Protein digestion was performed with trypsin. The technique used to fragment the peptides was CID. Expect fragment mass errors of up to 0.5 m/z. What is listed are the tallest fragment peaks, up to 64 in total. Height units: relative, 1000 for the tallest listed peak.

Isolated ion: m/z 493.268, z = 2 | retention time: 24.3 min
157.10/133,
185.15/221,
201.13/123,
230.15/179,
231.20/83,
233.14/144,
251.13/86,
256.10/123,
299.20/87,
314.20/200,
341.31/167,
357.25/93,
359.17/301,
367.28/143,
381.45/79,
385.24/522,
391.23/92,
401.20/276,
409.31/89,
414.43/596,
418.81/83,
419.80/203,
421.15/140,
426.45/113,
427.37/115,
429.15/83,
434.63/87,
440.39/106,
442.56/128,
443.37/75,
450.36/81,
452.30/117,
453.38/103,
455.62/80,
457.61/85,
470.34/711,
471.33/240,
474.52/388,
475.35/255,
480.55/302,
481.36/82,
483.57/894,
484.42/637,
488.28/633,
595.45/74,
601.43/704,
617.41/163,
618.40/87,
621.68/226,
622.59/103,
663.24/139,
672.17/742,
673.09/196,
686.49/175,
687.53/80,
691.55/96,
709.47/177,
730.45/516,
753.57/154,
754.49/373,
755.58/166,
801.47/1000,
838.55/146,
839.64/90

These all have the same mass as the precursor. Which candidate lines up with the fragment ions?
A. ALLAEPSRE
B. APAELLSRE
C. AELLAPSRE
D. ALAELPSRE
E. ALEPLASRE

Option: D; peptide: ALAELPSRE. In terms of matched b and y ions, the counts are 10 for A, 7 for B, 10 for C, 13 for D and 11 for E.

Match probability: 99%
Assignments: 391.23 y3; 488.28 y4; 601.43 y5; 730.45 y6; 801.47 y7; 401.20 y7++; 185.15 b2; 256.10 b3; 385.24 b4; 595.45 b6; 838.55 b8; 367.28 b4-H2O; 157.10 a2; 839.64 b8 M+1